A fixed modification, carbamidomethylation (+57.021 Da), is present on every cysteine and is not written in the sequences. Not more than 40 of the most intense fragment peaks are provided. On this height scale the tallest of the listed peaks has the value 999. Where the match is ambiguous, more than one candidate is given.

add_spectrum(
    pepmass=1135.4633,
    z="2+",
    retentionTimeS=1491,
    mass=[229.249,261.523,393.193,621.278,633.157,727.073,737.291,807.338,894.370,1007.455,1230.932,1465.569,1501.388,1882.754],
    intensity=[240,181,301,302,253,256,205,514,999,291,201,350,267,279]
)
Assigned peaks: y3 +MSR = 393.193, y5 +NN = 621.278, y7 +GE = 807.338, y8 +S = 894.370, y9 +I = 1007.455, y13 = 1465.569
Peptide call: MSGIGNNMDDNNISGENNMSR
Probability: 0.90
Intensity explained: 59%
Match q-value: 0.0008
Precursor neutral mass: 2268.912 Da

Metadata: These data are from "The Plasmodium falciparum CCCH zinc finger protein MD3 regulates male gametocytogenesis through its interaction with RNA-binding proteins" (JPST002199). The study asks how the CCCH zinc finger protein MD3 controls male gametocyte development in Plasmodium falciparum. Proximity labelling (BioID) of MD3 in gametocytes, followed by mass spectrometry of the biotinylated proteins, was used to map its interaction network. Sample conditions: organism: Plasmodium falciparum. The enzyme used for digestion was trypsin. The peptide ions were fragmented by HCD.